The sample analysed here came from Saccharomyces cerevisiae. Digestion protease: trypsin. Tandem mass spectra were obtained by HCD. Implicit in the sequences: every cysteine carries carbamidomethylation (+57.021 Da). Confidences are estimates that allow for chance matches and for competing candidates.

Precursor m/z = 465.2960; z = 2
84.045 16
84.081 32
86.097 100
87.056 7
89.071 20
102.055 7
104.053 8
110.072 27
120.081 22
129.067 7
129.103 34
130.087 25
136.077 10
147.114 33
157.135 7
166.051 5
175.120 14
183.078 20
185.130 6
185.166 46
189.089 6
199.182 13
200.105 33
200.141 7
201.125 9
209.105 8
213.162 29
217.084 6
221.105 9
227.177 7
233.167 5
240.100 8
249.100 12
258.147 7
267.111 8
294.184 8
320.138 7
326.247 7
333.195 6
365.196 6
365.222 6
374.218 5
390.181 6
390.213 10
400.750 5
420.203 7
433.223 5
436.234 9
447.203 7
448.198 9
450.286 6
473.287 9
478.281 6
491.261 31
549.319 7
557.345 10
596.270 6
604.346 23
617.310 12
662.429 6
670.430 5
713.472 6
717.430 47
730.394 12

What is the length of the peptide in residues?
Peptide length = 9 residues.

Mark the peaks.
175.120 = y(1) +R, 333.195 = y(3) +AS, 390.213 = y(4) +G, 491.261 = y(5) +T, 604.346 = y(6) +I, 717.430 = y(7) +L, 213.162 = b(2) +VI, 326.247 = b(3) +L, 185.166 = a(2), 86.097 = L/I immonium

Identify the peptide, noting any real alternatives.
VILITGASR (almost certain)

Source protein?
Benzil reductase ((S)-benzoin forming) IRC24 (IRC24, P40580), residues 4 to 12.

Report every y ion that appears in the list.
y1, y3, y4, y5, y6 and y7.